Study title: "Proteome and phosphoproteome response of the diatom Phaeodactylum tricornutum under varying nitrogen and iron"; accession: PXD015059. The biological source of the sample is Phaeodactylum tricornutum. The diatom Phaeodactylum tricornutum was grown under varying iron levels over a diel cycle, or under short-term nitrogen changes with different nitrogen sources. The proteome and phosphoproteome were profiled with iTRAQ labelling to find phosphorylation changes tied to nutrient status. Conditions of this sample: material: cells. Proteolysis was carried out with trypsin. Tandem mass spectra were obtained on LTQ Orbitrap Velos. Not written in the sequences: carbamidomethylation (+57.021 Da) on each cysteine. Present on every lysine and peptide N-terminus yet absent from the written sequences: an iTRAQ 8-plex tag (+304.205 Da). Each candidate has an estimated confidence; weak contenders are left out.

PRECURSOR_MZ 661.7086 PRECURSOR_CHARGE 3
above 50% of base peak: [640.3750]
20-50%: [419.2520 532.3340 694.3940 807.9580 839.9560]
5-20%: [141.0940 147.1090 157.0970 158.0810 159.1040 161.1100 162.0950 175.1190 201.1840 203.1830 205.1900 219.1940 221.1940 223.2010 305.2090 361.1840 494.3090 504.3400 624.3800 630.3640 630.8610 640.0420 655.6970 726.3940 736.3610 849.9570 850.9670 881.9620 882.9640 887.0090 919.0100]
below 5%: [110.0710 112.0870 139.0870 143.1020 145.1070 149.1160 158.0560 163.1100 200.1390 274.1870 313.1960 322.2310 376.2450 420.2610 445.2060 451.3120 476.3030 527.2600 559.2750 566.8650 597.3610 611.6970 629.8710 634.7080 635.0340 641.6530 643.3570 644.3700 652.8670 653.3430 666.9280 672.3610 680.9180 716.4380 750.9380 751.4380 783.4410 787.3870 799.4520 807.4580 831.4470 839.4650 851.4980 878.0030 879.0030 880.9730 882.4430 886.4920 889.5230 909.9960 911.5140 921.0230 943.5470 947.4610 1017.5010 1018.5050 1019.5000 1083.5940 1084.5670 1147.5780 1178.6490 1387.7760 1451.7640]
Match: NIPAKDLATM[Oxidation]ER
P(correct): 0.99
Elemental formula: C71[13C]14H147N23[15N]2O26S
Theoretical neutral mass: 1982.1080 Da
Precursor mass error: -2.0 ppm
Share of listed intensity explained: 41%
From protein: GUN4-like domain-containing protein (PTTT1_LOCUS35405, A0A8J9TSA2)
Position in protein: 12-23
Species: Phaeodactylum tricornutum
Observed mass: 1982.104 Da
Order not shown by the fragments: P3-K5, T9-E11
Explained peaks:
mz,ion
112.0870,immonium R-NH3
175.1190,y1
305.2090,cleaved tag
419.2520,b1
504.3400,a2
532.3340,b2
566.8650,b5++
624.3800,b6++
640.3750,p-CH4SO+++
655.6970,p-H2O+++
672.3610,y6-CH4SO
680.9180,b7++
694.3940,y10-CH4SO++
716.4380,b8++
726.3940,y10++
736.3610,y6
787.3870,y7-CH4SO
1387.7760,y10-CH4SO
1451.7640,y10